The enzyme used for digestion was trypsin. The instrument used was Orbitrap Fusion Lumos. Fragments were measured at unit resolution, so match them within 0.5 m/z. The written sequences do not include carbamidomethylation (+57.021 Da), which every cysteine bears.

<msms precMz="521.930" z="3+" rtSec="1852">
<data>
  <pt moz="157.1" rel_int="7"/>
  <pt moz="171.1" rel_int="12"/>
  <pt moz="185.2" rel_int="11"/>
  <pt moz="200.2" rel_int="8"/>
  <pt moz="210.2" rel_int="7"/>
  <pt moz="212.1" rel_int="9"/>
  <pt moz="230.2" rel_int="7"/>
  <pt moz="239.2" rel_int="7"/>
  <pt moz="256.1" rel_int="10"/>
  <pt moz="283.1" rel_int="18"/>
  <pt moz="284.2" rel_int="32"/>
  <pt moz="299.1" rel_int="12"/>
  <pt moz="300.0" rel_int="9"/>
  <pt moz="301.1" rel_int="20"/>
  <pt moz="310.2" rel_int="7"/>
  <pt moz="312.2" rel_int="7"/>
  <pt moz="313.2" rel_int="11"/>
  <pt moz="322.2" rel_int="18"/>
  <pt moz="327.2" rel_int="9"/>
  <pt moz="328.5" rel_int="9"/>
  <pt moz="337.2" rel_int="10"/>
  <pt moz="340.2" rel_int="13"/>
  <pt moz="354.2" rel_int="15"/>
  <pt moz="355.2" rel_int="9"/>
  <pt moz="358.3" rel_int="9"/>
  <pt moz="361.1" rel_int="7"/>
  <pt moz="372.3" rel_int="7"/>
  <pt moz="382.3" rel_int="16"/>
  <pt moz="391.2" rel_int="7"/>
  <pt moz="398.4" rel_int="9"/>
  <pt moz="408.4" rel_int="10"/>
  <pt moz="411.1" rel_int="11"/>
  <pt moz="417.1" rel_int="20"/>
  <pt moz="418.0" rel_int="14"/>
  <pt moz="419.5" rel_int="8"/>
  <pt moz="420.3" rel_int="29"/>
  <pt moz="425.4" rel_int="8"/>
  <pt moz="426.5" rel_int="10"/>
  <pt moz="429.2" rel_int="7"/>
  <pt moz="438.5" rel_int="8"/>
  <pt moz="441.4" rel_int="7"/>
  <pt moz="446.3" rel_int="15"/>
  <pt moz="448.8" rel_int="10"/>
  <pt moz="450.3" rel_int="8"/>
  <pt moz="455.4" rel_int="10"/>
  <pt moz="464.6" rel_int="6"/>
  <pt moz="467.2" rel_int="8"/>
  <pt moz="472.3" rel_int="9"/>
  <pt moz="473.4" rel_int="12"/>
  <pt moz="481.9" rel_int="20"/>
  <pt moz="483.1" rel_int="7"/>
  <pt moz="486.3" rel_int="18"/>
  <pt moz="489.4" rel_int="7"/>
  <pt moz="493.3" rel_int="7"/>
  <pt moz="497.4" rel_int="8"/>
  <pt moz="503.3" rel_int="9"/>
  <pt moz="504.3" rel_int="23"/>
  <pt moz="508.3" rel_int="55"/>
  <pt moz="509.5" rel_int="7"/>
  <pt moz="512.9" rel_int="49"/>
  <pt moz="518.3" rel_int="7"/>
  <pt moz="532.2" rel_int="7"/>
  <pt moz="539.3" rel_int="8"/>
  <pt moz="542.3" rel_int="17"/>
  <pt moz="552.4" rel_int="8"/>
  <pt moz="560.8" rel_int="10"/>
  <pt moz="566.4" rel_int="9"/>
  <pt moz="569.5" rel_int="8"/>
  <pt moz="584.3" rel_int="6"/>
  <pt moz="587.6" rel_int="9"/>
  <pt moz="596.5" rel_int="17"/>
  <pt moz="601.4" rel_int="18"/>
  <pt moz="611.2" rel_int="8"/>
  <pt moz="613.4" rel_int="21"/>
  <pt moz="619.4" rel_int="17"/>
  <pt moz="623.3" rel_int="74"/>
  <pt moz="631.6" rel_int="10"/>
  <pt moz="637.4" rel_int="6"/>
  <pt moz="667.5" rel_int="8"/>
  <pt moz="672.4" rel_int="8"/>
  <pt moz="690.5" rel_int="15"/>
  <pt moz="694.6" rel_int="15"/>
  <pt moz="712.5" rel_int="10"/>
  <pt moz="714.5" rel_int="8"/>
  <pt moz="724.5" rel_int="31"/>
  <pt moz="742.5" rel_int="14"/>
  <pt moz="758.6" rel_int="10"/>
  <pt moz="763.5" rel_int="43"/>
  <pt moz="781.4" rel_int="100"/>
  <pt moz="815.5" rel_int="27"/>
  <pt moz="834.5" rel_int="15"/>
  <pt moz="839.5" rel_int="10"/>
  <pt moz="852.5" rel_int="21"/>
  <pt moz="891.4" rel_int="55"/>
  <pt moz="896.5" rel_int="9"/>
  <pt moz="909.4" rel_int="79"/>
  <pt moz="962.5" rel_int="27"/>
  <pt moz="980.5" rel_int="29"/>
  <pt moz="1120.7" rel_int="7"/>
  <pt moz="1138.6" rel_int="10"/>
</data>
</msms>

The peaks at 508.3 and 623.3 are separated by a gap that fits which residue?
Delta = 115.0; match: aspartate (D) (residue mass 115.0).

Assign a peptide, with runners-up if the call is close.
GLLAAGTAGAGTDGEFR, 99%

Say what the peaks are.
781.4 is y7, 909.4 is y9, 623.3 is y5, 508.3 is y4, 284.2 is b3, 724.5 is y6, 980.5 is y10, 852.5 is y8, 322.2 is y2, 171.1 is b2, 1138.6 is y12, 337.2 is b4-H2O, 712.5 is b9, 455.4 is y9++, 398.4 is a5, 328.5 is b8++, 327.2 is a4, 566.4 is b7-H2O, 157.1 is y1-H2O, 312.2 is y5++, 509.5 is y4 isotope, 391.2 is y7++, 584.3 is b7, 637.4 is b8-H2O